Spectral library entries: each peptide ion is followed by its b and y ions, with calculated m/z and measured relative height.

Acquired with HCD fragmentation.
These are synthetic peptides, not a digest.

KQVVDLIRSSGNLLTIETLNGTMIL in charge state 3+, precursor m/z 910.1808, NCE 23
1242.678|100 "b23++"
245.186|70 "y2"
1177.158|70 "b22++"
762.449|70 "b14++"
934.036|56 "b17++"
984.560|55 "b18++"
812.973|54 "b15++"
869.515|50 "b16++"
1041.102|47 "b19++"
1098.123|30 "b20++"
705.907|28 "b13++"
1126.634|23 "b21++"
991.513|16 "y9"
132.102|7 "y1"

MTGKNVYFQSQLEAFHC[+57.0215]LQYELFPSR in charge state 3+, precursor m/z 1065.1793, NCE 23
699.348|100 "b12++"
1282.107|59 "y20++"
1388.663|45 "y22++"
631.323|29 "b6"
359.204|26 "y3"
725.351|24 "y11++"
794.387|22 "b7"
941.451|19 "b16++"
941.455|19 "b8"
1063.012|19 "y17++"
1200.576|19 "y19++"
1331.642|19 "y21++"
1039.521|18 "y8"
418.212|16 "b4"
1312.635|15 "y10"
799.388|14 "b14++"
532.255|12 "b5"
1344.633|11 "b22++"
619.356|10 "y5"
1127.042|10 "y18++"
506.272|9 "y4"
748.399|9 "y6"
1069.514|8 "b9"
1481.221|8 "y24++"
1418.167|7 "b23++"
898.925|7 "y14++"
1288.091|7 "b21++"
911.462|7 "y7"
1223.570|6 "b20++"
1142.038|6 "b19++"
1019.496|6 "y16++"
233.095|5 "b2"
955.467|5 "y15++"

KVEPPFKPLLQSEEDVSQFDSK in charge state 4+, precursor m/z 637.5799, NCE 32
711.331|100 "y6"
869.457|47 "b15++"
357.213|44 "b3"
496.240|34 "y4"
234.145|29 "y2"
925.426|25 "y8"
624.299|18 "y5"
810.399|17 "y7"
698.387|17 "b6"
1054.469|17 "y9"
575.355|16 "b10++"
349.172|15 "y3"
639.384|13 "b11++"
518.813|13 "b9++"
747.422|10 "b13++"
147.113|8 "y1"
682.900|8 "b12++"
826.482|7 "b7"
454.266|6 "b4"
228.171|6 "b2"
811.943|5 "b14++"
356.169|5 "y6++"
1149.703|4 "b10"
1270.543|3 "y11"
918.991|3 "b16++"
1183.511|2 "y10"
923.535|2 "b8"
1277.762|2 "b11"
455.603|2 "b12+++"
405.703|2 "y7++"
962.507|1 "b17++"
426.592|1 "b11+++"
551.319|1 "b5"
312.653|1 "y5++"
276.163|1 "b5++"
276.166|1 "b7+++"
642.007|1 "b17+++"

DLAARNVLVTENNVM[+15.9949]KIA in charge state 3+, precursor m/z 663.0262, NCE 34
371.193|100 "b4"
853.489|17 "b8"
740.405|17 "b7"
370.706|10 "b7++"
952.557|9 "b9"
229.118|8 "b2"
641.337|6 "b6"
300.155|6 "b3"
331.234|4 "y3"
203.139|3 "y2"
478.269|3 "y4"
527.306|3 "b10++"
755.405|2 "b14++"
705.870|2 "b13++"
805.424|2 "y7"
1035.514|2 "y9"
1053.605|1 "b10"
1182.648|1 "b11"
577.338|1 "y5"
691.381|1 "y6"
321.172|1 "b6++"
1134.582|1 "y10"
648.849|1 "b12++"
934.466|1 "y8"

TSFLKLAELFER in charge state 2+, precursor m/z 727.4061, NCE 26
877.478|100 "y7"
764.394|74 "y6"
1005.573|55 "y8"
336.155|45 "b3"
633.366|42 "y10++"
690.419|37 "b6"
449.239|29 "b4"
693.357|23 "y5"
559.832|19 "y9++"
564.314|19 "y4"
1118.657|16 "y9"
676.882|14 "y11++"
503.290|14 "y8++"
761.456|13 "b7"
890.498|11 "b8"
577.334|10 "b5"
175.119|9 "y1"
451.230|7 "y3"
1265.725|5 "y10"
304.162|5 "y2"
189.087|5 "b2"
1003.582|4 "b9"
1279.693|3 "b11"
1150.651|2 "b10"

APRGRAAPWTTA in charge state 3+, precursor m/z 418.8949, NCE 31
482.267|100 "b9++"
532.791|74 "b10++"
191.103|72 "y2"
340.701|46 "b7++"
389.228|26 "b8++"
583.315|24 "b11++"
592.320|11 "y11++"
269.664|6 "b5++"
305.183|6 "b6++"
169.097|5 "b2"

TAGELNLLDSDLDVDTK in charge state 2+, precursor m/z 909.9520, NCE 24
1120.537|100 "y10"
1007.453|84 "y9"
1347.664|52 "y12"
1233.621|38 "y11"
892.426|33 "y8"
699.367|30 "b7"
363.187|29 "y3"
359.156|28 "b4"
1460.748|24 "y13"
472.240|19 "b5"
248.160|16 "y2"
586.283|14 "b6"
577.283|14 "y5"
823.910|13 "y15++"
462.256|12 "y4"
812.451|11 "b8"
690.367|10 "y6"
805.394|10 "y7"
173.092|9 "b2"
927.478|8 "b9"
147.113|6 "y1"
1456.717|5 "b14"
230.114|5 "b3"
1646.812|5 "y15"
730.878|4 "y13++"
1357.648|4 "b13"
1571.744|4 "b15"
1129.537|3 "b11"
1014.510|3 "b10"
859.428|2 "y16++"
1242.621|2 "b12"
1589.791|1 "y14"
1672.791|1 "b16"
674.336|1 "y12++"

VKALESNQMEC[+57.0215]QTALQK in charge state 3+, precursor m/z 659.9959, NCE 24
848.429|100 "y7"
977.472|87 "y8"
870.468|58 "b8"
560.340|46 "y5"
688.399|39 "y6"
147.113|35 "y1"
435.738|32 "b8++"
1108.513|28 "y9"
424.718|26 "y7++"
1001.508|24 "b9"
275.171|24 "y2"
459.293|24 "y4"
1130.551|22 "b10"
554.760|21 "y9++"
388.255|20 "y3"
565.779|18 "b10++"
541.334|14 "b5"
760.348|14 "b13++"
618.789|13 "y10++"
742.409|13 "b7"
645.794|12 "b11++"
228.171|11 "b2"
795.866|11 "b14++"
916.438|10 "b16++"
489.240|9 "y8++"
852.408|9 "b15++"
412.292|9 "b4"
1290.582|9 "b11"
709.824|7 "b12++"

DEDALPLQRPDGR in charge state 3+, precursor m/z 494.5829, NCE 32
469.762|100 "y8++"
619.336|81 "y11++"
232.140|49 "y2"
561.823|46 "y10++"
245.077|26 "b2"
526.304|26 "y9++"
360.104|22 "b3"
431.141|8 "b4"
444.220|5 "y4"
175.119|4 "y1"
421.236|2 "y7++"
364.694|2 "y6++"
938.517|1 "y8"
300.664|1 "y5++"
683.857|1 "y12++"
728.380|1 "y6"
544.225|1 "b5"
841.464|1 "y7"
347.167|1 "y3"

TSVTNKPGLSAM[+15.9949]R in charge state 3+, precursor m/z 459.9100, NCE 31
747.382|100 "y7"
545.787|68 "y10++"
595.322|55 "y11++"
189.087|41 "b2"
638.838|27 "y12++"
438.242|18 "y8++"
495.263|17 "y9++"
175.119|12 "y1"
389.203|11 "b4"
480.223|10 "y4"
650.329|9 "y6"
374.195|8 "y7++"
593.308|4 "y5"
297.157|4 "y5++"
393.191|4 "y3"
875.477|4 "y8"
322.154|3 "y2"
288.155|2 "b3"

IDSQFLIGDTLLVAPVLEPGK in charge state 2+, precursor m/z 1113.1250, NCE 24
1408.805|100 "y14"
301.187|74 "y3"
810.472|70 "y8"
739.435|60 "y7"
1521.889|38 "y15"
704.361|37 "b6"
817.445|34 "b7"
591.277|29 "b5"
909.540|28 "y9"
1415.778|27 "b13"
1022.624|27 "y10"
1351.783|20 "y13"
1634.973|19 "y16"
1486.815|17 "b14"
430.230|15 "y4"
1203.626|15 "b11"
1135.708|10 "y11"
543.314|10 "y5"
444.209|10 "b4"
147.113|8 "y1"
989.494|8 "b9"
1236.756|7 "y12"
1090.542|7 "b10"
874.467|5 "b8"